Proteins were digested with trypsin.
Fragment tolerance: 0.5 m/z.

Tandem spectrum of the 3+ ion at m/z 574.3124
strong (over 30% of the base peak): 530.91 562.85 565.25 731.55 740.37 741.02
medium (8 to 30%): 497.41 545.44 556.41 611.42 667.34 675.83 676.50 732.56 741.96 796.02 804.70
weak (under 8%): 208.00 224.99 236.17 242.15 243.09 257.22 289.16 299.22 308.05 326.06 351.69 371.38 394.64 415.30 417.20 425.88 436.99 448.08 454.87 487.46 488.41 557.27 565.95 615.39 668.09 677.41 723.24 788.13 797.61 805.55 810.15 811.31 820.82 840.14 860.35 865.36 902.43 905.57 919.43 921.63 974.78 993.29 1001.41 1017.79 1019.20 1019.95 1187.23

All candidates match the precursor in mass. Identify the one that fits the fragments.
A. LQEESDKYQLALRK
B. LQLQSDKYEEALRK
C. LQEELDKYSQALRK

Candidate C. Matched b and y ions by option: 12 for A, 7 for B and 15 for C.

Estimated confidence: almost certain, 99%
Peak annotations: 242.15 is b2; 351.69 is y6(2+); 371.38 is b3; 487.46 is y4; 497.41 is y8(2+); 611.42 is y10(2+); 615.39 is y5; 667.34 is y11-NH3(2+) or y11-H2O(2+); 675.83 is y11(2+); 731.55 is y12-H2O(2+); 740.37 is y12(2+); 788.13 is b13(2+); 804.70 is y13(2+); 1001.41 is b8-H2O